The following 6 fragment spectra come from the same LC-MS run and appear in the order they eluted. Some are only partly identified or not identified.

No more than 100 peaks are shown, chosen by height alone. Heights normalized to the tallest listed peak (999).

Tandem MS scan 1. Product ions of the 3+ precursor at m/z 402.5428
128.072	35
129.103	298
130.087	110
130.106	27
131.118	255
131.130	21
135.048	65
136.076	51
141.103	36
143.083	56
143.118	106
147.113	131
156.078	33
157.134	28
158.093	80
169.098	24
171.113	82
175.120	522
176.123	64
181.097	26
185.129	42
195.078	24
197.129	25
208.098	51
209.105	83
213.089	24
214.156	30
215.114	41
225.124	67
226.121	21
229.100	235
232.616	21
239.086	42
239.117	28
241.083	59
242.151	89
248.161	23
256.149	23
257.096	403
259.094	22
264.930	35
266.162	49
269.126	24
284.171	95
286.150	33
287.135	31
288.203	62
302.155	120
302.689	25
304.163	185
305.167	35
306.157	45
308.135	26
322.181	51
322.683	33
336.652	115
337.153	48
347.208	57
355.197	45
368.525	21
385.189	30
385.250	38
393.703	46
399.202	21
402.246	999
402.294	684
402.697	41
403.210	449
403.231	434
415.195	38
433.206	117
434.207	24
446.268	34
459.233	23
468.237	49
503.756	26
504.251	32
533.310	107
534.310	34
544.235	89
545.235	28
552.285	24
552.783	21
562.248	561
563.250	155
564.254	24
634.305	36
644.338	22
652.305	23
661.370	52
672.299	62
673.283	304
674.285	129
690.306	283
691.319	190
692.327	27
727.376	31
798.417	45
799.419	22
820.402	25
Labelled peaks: 147.113 -> y1+ +K, 284.171 -> y2+ +H, 399.202 -> y3+ +D, 727.376 -> y6+ +SQL, 798.417 -> y7+ +A, 468.237 -> y8++ +H, 503.756 -> y9++ +A, 552.285 -> y10++ +P, 368.525 -> y10+++, 129.103 -> y1-H2O+, 130.087 -> y1-NH3+, 266.162 -> y2-H2O+, 459.233 -> y8-H2O++, 181.097 -> b2-H2O+, 171.113 -> a2+, 242.151 -> a3+, 130.106 -> y1-H2O+ iso1, 552.783 -> y10++ iso1, 799.419 -> y7+ iso1
Interpretation: TPAHASQLDHK picked at isotope +1
Confidence: 0.90
Calculated mass: 1203.5996 Da
Residues the ladder does not order: S6-L8

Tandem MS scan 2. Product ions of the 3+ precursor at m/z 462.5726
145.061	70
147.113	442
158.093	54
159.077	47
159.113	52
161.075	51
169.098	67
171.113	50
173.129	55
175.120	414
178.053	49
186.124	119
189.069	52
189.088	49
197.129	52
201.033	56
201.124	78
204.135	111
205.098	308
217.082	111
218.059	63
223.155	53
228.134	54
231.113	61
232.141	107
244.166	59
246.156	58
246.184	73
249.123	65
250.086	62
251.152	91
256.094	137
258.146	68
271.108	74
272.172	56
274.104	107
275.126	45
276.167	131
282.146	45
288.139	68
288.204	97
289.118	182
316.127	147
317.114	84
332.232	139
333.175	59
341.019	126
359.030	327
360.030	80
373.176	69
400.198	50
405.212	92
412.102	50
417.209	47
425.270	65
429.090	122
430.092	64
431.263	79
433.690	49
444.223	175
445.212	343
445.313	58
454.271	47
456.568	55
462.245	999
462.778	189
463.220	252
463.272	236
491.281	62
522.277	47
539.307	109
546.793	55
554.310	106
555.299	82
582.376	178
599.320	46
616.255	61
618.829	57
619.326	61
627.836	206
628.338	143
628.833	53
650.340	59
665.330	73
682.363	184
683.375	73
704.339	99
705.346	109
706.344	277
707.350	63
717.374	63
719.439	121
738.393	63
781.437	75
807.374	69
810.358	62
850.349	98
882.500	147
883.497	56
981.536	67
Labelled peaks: 204.135 -> y1+ +K(+57.02), 332.232 -> y2+ +K, 445.313 -> y3+ +L, 582.376 -> y4+ +H, 719.439 -> y5+ +H, 882.500 -> y6+ +Y, 491.281 -> y7++ +V, 599.320 -> y9++ +SE, 627.836 -> y10++ +G, 189.069 -> b2+ +MG, 186.124 -> y1-H2O+, 546.793 -> y8-H2O++, 618.829 -> y10-H2O++, 619.326 -> y10-NH3++, 161.075 -> a2+, 456.568 -> precursor-H2O+++, 628.338 -> y10++ iso1, 883.497 -> y6+ iso1
Interpretation: MGSEVYHHLKK(+57.02)
Confidence: 0.55
Lower-ranked matches: MGSEVYHHLK(+57.02)K, 0.15; something unlisted, 0.30
Same sequence; the site is what is uncertain.

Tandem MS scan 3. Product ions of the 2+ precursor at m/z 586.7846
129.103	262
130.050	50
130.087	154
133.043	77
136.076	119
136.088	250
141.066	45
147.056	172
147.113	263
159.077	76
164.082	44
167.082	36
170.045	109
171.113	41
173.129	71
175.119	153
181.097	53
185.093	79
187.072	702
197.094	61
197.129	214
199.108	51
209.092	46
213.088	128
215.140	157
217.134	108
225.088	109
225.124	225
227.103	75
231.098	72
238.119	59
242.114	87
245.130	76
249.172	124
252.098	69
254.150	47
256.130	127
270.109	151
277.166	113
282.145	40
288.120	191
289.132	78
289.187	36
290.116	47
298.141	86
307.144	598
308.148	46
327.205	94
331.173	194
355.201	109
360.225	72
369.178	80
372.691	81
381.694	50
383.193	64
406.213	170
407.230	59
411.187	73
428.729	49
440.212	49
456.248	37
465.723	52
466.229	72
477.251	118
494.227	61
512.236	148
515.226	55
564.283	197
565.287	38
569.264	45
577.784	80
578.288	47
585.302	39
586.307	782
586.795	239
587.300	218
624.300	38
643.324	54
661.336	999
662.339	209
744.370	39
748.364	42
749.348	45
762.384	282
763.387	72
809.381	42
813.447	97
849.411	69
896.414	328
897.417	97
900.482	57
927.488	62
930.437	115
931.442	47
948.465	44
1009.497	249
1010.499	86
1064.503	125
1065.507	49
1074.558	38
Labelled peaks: 147.113 -> y1+ +K, 307.144 -> y2+ +C(+57.02), 406.213 -> y3+ +V, 477.251 -> y4+ +A, 564.283 -> y5+ +S, 661.336 -> y6+ +P, 331.173 -> y6++, 762.384 -> y7+ +T, 381.694 -> y7++, 930.437 -> y9+ +GE(-18.01), 465.723 -> y9++, 411.187 -> b4+, 512.236 -> b5+ +T, 129.103 -> y1-H2O+, 130.087 -> y1-NH3+, 289.132 -> y2-H2O+, 290.116 -> y2-NH3+, 643.324 -> y6-H2O+, 744.370 -> y7-H2O+, 372.691 -> y7-H2O++, 225.124 -> b2-H2O+, 282.145 -> b3-H2O+, 494.227 -> b5-H2O+, 749.348 -> b8-H2O+, 215.140 -> a2+, 383.193 -> a4+, 577.784 -> precursor-H2O++, 238.119 -> internal-PSA-H2O, 252.098 -> internal-GE(-18.01)T-H2O, 256.130 -> internal-PSA, 270.109 -> internal-GE(-18.01)T, 355.201 -> internal-PSAV, 515.226 -> internal-PSAVC(+57.02), 133.043 -> C(cam) immonium, 308.148 -> y2+ iso1, 565.287 -> y5+ iso1, 578.288 -> precursor-H2O++ iso1, 662.339 -> y6+ iso1, 763.387 -> y7+ iso1, 931.442 -> y9+ iso1
Interpretation: ELGE(-18.01)TPSAVC(+57.02)K
Confidence: 0.80
Lower-ranked matches: something unlisted, 0.20

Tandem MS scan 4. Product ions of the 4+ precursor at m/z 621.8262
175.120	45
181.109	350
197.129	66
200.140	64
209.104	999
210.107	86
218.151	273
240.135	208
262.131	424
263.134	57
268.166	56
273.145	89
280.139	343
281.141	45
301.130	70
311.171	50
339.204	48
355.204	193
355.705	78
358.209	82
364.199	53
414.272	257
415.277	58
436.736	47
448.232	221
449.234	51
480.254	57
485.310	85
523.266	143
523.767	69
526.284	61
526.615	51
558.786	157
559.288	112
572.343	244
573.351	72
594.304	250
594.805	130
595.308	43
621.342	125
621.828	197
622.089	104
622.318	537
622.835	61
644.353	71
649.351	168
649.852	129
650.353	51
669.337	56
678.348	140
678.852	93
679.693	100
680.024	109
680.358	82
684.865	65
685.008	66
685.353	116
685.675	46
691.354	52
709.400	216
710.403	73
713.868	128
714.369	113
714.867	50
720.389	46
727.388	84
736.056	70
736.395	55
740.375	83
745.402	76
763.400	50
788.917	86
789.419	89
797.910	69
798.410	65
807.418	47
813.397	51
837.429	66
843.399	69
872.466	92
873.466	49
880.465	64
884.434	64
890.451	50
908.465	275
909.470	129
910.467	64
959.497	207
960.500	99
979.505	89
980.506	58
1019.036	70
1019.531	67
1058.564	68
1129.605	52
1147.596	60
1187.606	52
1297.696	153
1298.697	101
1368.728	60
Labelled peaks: 218.151 -> y2+ +AK, 414.272 -> y4+ +PV, 485.310 -> y5+ +A, 572.343 -> y6+ +S, 709.400 -> y7+ +H, 355.204 -> y7++, 872.466 -> y8+ +Y, 436.736 -> y8++, 959.497 -> y9+ +S, 480.254 -> y9++, 1058.564 -> y10+ +V, 1129.605 -> y11+ +A, 1297.696 -> y13+ +PA, 649.351 -> y13++, 1368.728 -> y14+ +A, 684.865 -> y14++, 720.389 -> y15++ +A, 788.917 -> y16++ +H, 526.284 -> y16+++, 1019.036 -> y20++, 679.693 -> y20+++, 209.104 -> b2+ +HA, 280.139 -> b3+ +A, 448.232 -> b5+ +PA, 273.145 -> b6++ +P, 644.353 -> b7+ +V, 745.402 -> b8+ +T, 908.465 -> b9+ +Y, 523.266 -> b10++ +H, 558.786 -> b11++ +A, 1187.606 -> b12+ +A, 594.304 -> b12++, 678.348 -> b14++ +PA, 713.868 -> b15++ +A, 763.400 -> b16++ +V, 200.140 -> y2-H2O+, 262.131 -> b3-H2O+, 727.388 -> b8-H2O+, 364.199 -> b8-H2O++, 890.451 -> b9-H2O+, 669.337 -> b14-H2O++, 797.910 -> b17-H2O++, 181.109 -> a2+, 880.465 -> a9+, 621.828 -> precursor++++, 197.129 -> internal-PV, 240.135 -> internal-AAP, 268.166 -> internal-APV, 301.130 -> internal-YH, 311.171 -> internal-AAPA, 339.204 -> internal-PAAV, 210.107 -> b2+ iso1, 263.134 -> b3-H2O+ iso1, 281.141 -> b3+ iso1, 355.705 -> y7++ iso1, 415.277 -> y4+ iso1, 449.234 -> b5+ iso1, 523.767 -> b10++ iso1, 526.615 -> y16+++ iso1, 559.288 -> b11++ iso1, 573.351 -> y6+ iso1, 594.805 -> b12++ iso1, 595.308 -> b12++ iso2, 649.852 -> y13++ iso1, 650.353 -> y13++ iso2, 678.852 -> b14++ iso1, 680.024 -> y20+++ iso1, 680.358 -> y20+++ iso2, 710.403 -> y7+ iso1, 714.369 -> b15++ iso1, 714.867 -> b15++ iso2, 789.419 -> y16++ iso1, 798.410 -> b17-H2O++ iso1, 873.466 -> y8+ iso1, 909.470 -> b9+ iso1, 910.467 -> b9+ iso2, 960.500 -> y9+ iso1, 1019.531 -> y20++ iso1, 1298.697 -> y13+ iso1
Interpretation: HAAPAPVTYHAAPAAVSYHSAPVAK
Confidence: 0.99
Calculated mass: 2483.2710 Da
Residues the ladder does not order: H1-A2, P4-A5, P13-A14, P22-V23, A24-K25

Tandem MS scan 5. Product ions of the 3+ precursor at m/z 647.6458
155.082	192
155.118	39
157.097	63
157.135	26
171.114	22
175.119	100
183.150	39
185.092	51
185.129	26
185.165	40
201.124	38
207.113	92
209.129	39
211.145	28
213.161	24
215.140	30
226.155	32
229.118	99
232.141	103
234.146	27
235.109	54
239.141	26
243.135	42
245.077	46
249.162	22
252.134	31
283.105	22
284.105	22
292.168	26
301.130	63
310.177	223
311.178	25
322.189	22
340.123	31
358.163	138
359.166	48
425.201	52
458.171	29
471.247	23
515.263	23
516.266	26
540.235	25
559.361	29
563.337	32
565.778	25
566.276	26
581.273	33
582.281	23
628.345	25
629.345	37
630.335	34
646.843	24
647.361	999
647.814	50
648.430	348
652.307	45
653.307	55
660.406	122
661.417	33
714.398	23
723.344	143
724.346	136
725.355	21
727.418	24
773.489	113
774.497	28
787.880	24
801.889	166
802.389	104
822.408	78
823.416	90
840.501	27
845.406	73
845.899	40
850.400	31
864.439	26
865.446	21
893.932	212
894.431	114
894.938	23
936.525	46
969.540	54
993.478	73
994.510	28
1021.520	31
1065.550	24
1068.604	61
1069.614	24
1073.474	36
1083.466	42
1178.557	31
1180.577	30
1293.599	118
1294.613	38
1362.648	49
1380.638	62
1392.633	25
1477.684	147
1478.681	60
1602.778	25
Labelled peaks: 310.177 -> y2+ +YK, 425.201 -> y3+ +D, 540.235 -> y4+ +D, 653.307 -> y5+ +L, 1073.474 -> y8+ +PC(+57.02)Y, 1392.633 -> y10+ +YR, 1602.778 -> y12+ +PI, 801.889 -> y12++, 845.406 -> y13++ +S, 893.932 -> y14++ +P, 155.082 -> b2+ +GP, 252.134 -> b3+ +P, 292.168 -> y2-H2O+, 714.398 -> internal-PSPIYR, 311.178 -> y2+ iso1, 802.389 -> y12++ iso1, 894.431 -> y14++ iso1, 894.938 -> y14++ iso2
Interpretation: GPPSPIYRPC(+57.02)YLDDYK
Confidence: 0.99
Calculated mass: 1939.9138 Da
Residues the ladder does not order: G1-P2, P5-I6, Y7-R8, P9-Y11, Y15-K16

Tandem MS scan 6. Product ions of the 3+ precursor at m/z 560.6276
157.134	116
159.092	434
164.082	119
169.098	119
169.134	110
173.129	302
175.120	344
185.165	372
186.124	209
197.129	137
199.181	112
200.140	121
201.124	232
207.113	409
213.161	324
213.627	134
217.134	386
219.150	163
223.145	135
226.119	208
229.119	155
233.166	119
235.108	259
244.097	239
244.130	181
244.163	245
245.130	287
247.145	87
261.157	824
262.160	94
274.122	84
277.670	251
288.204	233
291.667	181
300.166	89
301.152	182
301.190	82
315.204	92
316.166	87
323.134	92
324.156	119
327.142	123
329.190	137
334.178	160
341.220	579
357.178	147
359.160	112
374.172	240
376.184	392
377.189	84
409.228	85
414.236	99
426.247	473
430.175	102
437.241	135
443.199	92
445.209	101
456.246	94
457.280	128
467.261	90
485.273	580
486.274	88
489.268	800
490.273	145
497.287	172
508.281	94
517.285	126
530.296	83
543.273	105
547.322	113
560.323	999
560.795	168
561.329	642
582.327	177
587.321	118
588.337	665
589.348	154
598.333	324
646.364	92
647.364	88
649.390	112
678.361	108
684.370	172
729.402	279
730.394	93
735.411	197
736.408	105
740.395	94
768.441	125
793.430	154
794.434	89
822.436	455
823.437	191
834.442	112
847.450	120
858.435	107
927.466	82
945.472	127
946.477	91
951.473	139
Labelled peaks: 261.157 -> y2+ +NK, 376.184 -> y3+ +D, 489.268 -> y4+ +L, 588.337 -> y5+ +V, 735.411 -> y6+ +F, 822.436 -> y7+ +S, 951.473 -> y8+ +E, 186.124 -> b2+ +GK, 301.152 -> b3+ +D, 414.236 -> b4+ +L, 485.273 -> b5+ +A, 582.327 -> b6+ +P, 291.667 -> b6++, 729.402 -> b7+ +F, 858.435 -> b8+ +E, 945.472 -> b9+ +S, 244.130 -> y2-NH3+, 359.160 -> y3-NH3+, 169.098 -> b2-NH3+, 467.261 -> b5-H2O+, 927.466 -> b9-H2O+, 457.280 -> a5+, 316.166 -> internal-APF, 334.178 -> internal-SFV, 374.172 -> internal-PFE, 445.209 -> internal-APFE, 262.160 -> y2+ iso1, 377.189 -> y3+ iso1, 486.274 -> b5+ iso1, 490.273 -> y4+ iso1, 823.437 -> y7+ iso1, 946.477 -> b9+ iso1
Interpretation: GKDLAPFESFVLDNK
Confidence: 0.99
Calculated mass: 1678.8566 Da
Residues the ladder does not order: G1-K2, N14-K15

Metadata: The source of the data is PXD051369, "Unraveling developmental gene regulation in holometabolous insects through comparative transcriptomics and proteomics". The sample was taken from Bombyx mori. The sample: material: whole animal; time: pupa, day 3 post-pupation; stage: pupa. Digestion: trypsin. These are HCD spectra acquired on Orbitrap Exploris 480.